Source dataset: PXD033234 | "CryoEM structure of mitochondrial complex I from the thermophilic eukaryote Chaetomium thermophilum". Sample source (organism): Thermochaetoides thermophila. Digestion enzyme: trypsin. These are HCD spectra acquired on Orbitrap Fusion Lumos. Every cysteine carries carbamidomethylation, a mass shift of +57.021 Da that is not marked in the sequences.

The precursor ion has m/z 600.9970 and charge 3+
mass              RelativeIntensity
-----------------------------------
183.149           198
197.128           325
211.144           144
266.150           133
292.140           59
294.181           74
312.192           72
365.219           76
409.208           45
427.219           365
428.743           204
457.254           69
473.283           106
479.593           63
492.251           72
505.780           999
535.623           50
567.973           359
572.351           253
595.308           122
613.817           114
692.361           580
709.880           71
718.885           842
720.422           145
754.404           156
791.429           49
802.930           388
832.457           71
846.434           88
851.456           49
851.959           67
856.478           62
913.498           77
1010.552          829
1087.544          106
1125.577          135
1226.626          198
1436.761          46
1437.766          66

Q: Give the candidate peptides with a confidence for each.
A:
1. VPPAPITDPGHFVNLAR (99%)

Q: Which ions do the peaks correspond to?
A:
183.149  PI-CO internal
197.128  b2
211.144  PI internal
266.150  PPA internal
292.140  PGH internal
294.181  b3
312.192  PIT internal
365.219  b4
427.219  PITD internal
428.743  y7++
457.254  y8++
473.283  y4
505.780  y9++
535.623  y15+++
567.973  y16+++
572.351  y5
595.308  PAPITD internal
613.817  y11++
709.880  y13-H2O++
718.885  y13++
754.404  y14++
791.429  b8
802.930  y15++
851.456  y16++
851.959  y16++ isotope
856.478  y7
913.498  y8
1010.552  y9
1125.577  y10
1226.626  y11
1436.761  y13
1437.766  y13 isotope